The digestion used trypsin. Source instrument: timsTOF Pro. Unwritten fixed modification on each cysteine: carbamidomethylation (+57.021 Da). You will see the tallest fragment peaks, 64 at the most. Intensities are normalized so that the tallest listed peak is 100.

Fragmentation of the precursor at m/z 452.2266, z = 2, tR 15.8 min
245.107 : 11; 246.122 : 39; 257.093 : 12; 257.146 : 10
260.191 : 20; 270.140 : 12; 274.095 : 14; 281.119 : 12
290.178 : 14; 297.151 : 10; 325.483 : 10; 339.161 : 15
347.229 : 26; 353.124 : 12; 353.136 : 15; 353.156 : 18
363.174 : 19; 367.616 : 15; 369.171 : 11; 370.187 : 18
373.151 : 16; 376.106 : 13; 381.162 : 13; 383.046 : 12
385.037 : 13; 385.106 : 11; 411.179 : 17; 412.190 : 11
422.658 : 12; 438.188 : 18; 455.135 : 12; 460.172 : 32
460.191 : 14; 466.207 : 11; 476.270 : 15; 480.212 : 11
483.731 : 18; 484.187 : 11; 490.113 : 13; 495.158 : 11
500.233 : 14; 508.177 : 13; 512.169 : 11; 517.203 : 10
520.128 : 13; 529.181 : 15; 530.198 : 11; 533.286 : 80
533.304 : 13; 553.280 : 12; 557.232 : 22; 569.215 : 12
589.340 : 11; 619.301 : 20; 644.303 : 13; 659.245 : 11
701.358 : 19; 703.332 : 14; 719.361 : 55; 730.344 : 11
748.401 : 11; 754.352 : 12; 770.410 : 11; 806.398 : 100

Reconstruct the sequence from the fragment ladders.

The precursor ion at m/z 452.2266 carries charge 2+, so its neutral mass is 902.439 Da.

From a start of water plus a proton (19.018), the y ions read from the C-terminal end:
y2 260.191: +241.173 = a gap, perhaps K + L/I
y3 347.229: +87.038 = S
y4 476.270: +129.041 = E
y5 533.286: +57.016 = G
y6 719.361: +186.075 = W
y7 806.398: +87.037 = S
Last y -> MH+ (whole peptide): 97.05 = P

Combined: PSWGES<241.173>. These steps give only the mass of each gap.

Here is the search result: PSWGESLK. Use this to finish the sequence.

LK weighs 241.179, for the gap of 241.173.
Calculated mass 902.450 Da; observed 902.439 Da.

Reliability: 99%
Interpreted peaks:
| m/z | ion |
|---|---|
| 260.191 | y2 |
| 347.229 | y3 |
| 476.270 | y4 |
| 533.286 | y5 |
| 719.361 | y6 |
| 806.398 | y7 |
| 557.232 | b5 |
| 701.358 | y6-H2O |
| 353.156 | b3-H2O |
| 373.151 | internal-WGE |